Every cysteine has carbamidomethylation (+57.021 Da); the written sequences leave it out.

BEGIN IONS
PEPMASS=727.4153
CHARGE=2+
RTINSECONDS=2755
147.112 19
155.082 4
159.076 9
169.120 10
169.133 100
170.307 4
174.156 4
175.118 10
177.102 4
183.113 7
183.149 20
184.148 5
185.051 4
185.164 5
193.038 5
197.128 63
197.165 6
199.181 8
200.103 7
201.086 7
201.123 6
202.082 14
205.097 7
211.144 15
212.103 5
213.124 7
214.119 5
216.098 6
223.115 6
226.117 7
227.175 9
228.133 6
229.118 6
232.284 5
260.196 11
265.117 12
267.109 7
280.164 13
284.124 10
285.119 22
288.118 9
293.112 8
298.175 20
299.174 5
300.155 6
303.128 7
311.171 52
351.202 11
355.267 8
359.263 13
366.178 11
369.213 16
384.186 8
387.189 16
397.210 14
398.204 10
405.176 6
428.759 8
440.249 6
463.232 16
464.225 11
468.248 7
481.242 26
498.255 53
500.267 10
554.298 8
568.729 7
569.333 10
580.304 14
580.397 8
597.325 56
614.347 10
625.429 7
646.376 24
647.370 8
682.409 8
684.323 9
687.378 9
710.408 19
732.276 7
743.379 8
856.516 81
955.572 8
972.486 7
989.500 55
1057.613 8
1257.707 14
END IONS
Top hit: PVNSTVPISAEVLK [very strong]
Mods: none; Chemical formula: C65H112N16O21; Mass error: -1.9 ppm; Matched intensity: 54%; Bond coverage: 9 of 13; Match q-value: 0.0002; Neutral mass: 1452.816 Da; Stretches of unproven order: P1-V2, P7-I8, S9-E11
Annotated peaks:
* 169.13 = a2
* 856.52 = y8
* 197.13 = b2
* 597.33 = internal-PISAEV
* 498.26 = internal-PISAE
* 311.17 = b3
* 481.24 = b5-H2O
* 646.38 = y6
* 285.12 = internal-NST-H2O
* 298.18 = internal-TVP
* 147.11 = y1
* 387.19 = internal-SAEV
* 369.21 = internal-PISA
* 1257.71 = y12
* 580.30 = b6-H2O
* 359.26 = y3
* 280.16 = internal-TVP-H2O
* 260.20 = y2
* 398.20 = b4
* 288.12 = internal-SAE
* 428.76 = y8++
* 955.57 = y9
* 303.13 = internal-NST
* 300.16 = internal-AEV

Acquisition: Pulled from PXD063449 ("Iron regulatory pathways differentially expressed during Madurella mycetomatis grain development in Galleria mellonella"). The biological source of the sample is Madurella mycetomatis. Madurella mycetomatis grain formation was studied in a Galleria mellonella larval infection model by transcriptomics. The sample: strain: MM55; material: mycelia; treatment: iron limitation; time: 7 days; medium: iron-deplete yeast nitrogen base with glucose and glutamine, pH 6.5; extract: SDS lysate, FASP tryptic digest. Proteolytic enzyme: trypsin. Precursors were fragmented using HCD; instrument: Q Exactive.